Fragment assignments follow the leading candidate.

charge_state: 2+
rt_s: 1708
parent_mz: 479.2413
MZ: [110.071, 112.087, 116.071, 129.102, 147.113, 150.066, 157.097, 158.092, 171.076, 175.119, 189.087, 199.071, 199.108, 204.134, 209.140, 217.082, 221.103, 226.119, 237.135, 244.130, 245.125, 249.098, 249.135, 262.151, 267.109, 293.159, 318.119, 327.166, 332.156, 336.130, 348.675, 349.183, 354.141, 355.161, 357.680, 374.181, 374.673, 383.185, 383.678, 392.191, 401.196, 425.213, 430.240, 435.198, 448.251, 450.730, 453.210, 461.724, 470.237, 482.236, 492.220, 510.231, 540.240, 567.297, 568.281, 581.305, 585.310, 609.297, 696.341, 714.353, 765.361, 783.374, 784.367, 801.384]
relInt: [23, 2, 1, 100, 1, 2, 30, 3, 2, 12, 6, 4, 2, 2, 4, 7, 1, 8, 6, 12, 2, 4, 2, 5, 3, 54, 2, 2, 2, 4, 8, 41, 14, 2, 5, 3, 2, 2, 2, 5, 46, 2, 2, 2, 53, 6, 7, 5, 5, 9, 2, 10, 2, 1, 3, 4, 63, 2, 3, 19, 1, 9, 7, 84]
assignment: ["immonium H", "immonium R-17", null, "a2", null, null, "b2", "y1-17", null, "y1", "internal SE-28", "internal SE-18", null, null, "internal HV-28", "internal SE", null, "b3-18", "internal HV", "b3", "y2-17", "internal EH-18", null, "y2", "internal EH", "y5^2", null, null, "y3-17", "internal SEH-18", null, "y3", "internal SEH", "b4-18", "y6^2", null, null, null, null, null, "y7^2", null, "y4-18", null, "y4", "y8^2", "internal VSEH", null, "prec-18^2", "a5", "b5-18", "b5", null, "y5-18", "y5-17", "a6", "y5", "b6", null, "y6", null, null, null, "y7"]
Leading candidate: GVSEHVSSR
Conf.: 99%
Modifications: none | Calculated monoisotopic mass: 956.4676 Da | Bond coverage: 8 of 8 | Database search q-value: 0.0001 | Protein: Phosphopentomutase (deoB, A0A857DIV3) | Order not shown by the fragments: none

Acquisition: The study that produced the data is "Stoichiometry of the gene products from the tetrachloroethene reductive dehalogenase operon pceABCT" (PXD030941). Source organism: Dehalobacter restrictus. Cell-free extracts and soluble and membrane fractions from cultures grown on H2 with tetrachloroethene were analysed by discovery shotgun proteomics. These runs guided peptide selection for a targeted, heavy-peptide quantification. Protease: trypsin. Fragmentation by HCD; spectra measured on Orbitrap Exploris 480.